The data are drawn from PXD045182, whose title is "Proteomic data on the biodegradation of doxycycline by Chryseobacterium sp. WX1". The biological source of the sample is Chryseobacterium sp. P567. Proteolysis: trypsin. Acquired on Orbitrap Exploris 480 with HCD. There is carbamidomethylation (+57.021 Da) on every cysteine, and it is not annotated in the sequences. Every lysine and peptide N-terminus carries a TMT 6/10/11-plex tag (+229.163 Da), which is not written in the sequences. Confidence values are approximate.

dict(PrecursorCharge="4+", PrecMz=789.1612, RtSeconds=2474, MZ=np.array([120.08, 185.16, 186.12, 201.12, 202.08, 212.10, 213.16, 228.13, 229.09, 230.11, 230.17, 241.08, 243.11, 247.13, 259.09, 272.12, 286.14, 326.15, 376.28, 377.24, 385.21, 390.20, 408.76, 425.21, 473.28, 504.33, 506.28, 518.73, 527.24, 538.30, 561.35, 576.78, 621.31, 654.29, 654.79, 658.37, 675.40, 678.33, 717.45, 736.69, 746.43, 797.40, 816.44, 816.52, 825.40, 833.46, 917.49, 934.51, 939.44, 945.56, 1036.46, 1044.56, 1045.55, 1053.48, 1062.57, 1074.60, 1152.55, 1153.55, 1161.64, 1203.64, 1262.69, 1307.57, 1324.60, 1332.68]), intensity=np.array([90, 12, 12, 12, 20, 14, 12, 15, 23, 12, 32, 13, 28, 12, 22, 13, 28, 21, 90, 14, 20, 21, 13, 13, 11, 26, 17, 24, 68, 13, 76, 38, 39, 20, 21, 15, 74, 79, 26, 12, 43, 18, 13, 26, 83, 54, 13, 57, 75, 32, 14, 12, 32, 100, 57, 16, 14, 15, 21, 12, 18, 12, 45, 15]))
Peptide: FEN[+0.9840]GFNNVGDIVLNQTVQTSANGQK
Posterior probability: 0.99
Lower-ranked matches: none close
Modifications: deamidation on N3; Mass error: +0.4 ppm; Matched intensity: 75%; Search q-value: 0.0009; From protein: Copper-binding protein MbnP-like domain-containing protein (EU348_12590, A0A411DNM6); Measured neutral mass: 3152.616 Da; Order taken from the database: G9-D10, I11-Q15
Identified fragments:
imm F: 120.08
int. IV-CO: 185.16
int. TV: 201.12
int. QT-H2O: 212.10
int. IV: 213.16
int. LN: 228.13
int. NN: 229.09
int. QT: 230.11
whole tag: 230.17
int. NQ: 243.11
int. VGD: 272.12
int. GDI: 286.14
y1: 376.28
b1: 377.24
int. VGDI: 385.21
y2: 504.33
b2: 506.28
y3: 561.35
b3: 621.31
y4-NH3: 658.37
y4: 675.40
b4: 678.33
y5: 746.43
a5: 797.40
y6-NH3: 816.44
b5: 825.40
y6: 833.46
y7-NH3: 917.49
y7: 934.51
b6: 939.44
b7-NH3: 1036.46
y8-H2O: 1044.56
y8-NH3: 1045.55
b7: 1053.48
y8: 1062.57
b8: 1152.55
b8 iso1: 1153.55
y9: 1161.64
y10: 1262.69
b10-NH3: 1307.57
b10: 1324.60